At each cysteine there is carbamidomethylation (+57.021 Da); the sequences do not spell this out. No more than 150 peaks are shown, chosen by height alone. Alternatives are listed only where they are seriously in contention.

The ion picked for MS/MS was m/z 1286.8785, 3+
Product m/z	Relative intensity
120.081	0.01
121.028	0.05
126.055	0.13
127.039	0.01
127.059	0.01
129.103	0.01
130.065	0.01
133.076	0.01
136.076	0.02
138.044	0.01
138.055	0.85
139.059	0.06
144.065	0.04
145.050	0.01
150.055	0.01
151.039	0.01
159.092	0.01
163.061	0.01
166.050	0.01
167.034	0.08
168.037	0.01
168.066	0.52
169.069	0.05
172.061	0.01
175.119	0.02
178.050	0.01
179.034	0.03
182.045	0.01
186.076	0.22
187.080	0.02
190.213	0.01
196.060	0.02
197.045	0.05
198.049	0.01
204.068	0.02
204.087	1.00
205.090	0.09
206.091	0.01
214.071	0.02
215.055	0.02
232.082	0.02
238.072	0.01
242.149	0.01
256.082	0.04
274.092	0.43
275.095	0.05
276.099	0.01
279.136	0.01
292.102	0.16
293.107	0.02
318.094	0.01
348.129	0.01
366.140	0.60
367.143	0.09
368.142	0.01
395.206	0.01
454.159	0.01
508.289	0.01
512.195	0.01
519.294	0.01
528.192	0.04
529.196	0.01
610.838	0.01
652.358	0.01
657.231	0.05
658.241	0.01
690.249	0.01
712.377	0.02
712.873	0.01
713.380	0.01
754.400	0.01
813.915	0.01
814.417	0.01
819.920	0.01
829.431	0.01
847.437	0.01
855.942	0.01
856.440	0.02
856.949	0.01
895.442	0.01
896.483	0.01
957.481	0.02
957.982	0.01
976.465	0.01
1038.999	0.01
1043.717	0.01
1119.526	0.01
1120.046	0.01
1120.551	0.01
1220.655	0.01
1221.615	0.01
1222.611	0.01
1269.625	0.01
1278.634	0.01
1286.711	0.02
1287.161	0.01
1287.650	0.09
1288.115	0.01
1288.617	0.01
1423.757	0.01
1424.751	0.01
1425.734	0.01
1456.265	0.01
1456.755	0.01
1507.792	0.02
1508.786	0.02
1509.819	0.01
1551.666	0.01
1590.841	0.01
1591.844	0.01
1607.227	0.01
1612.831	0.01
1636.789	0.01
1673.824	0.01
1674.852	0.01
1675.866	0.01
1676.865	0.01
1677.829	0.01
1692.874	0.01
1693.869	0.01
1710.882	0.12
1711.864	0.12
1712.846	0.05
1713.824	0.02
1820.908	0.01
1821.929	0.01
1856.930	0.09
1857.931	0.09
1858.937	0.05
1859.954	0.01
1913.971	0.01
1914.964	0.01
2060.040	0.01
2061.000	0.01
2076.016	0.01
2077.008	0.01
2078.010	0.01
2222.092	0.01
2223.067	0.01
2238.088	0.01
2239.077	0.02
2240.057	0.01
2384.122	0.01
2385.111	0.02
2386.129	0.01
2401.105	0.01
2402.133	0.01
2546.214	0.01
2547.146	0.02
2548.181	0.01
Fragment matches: y1 = 175.119, y3 = 395.206, y4 = 508.289, ox HexNAc fragment = 138.055, ox HexNAc fragment = 144.065, ox HexNAc-2H2O = 168.066, ox HexNAc-H2O = 186.076, ox HexNAc = 204.087, ox NeuAc-H2O = 274.092, ox NeuAc = 292.102, ox HexHexNAc = 366.140, ox Hex2HexNAc = 528.192, ox HexHexNAcNeuAc = 657.231, Y1^2 = 855.942, Y2^2 = 957.481, Y0 = 1507.792, Y1 = 1710.882, Y1+Fuc = 1856.930, Y2 = 1913.971, Y4 = 2238.088, imm Y = 136.076, imm W = 159.092, ox HexNAc fragment+i = 139.059, ox HexNAc-2H2O+i = 169.069, ox HexNAc-H2O+i = 187.080, ox HexNAc+i = 205.090, ox HexNAc+2i = 206.091, ox NeuAc-H2O+i = 275.095, ox NeuAc-H2O+2i = 276.099, ox NeuAc+i = 293.107, ox HexHexNAc+i = 367.143, ox Hex2HexNAc+i = 529.196, Y1^2+i = 856.440, Y1^2+2i = 856.949, Y2^2+i = 957.982, Y0+i = 1508.786, Y1+Fuc+i = 1857.931, Y1+Fuc+2i = 1858.937, Y1+Fuc+3i = 1859.954, Y2+i = 1914.964, Y4+i = 2239.077
Proposed sequence: WTPLN(HexNAc4Hex5Fuc1NeuAc2)SSTIIGYR - 90%
Modifications: an N-glycan of composition HexNAc4Hex5Fuc1NeuAc2 on N5
Calculated mass: 3857.6134 Da
Precursor error: +0.1 ppm
Matched intensity: 75%
Bonds covered: 3 of 12
Precursor neutral mass: 3857.614 Da
Stretches of unproven order: W1-I9, G11-Y12

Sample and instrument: Sample details: strain: H9c2. Enzyme used for proteolysis: trypsin. Ions fragmented via HCD.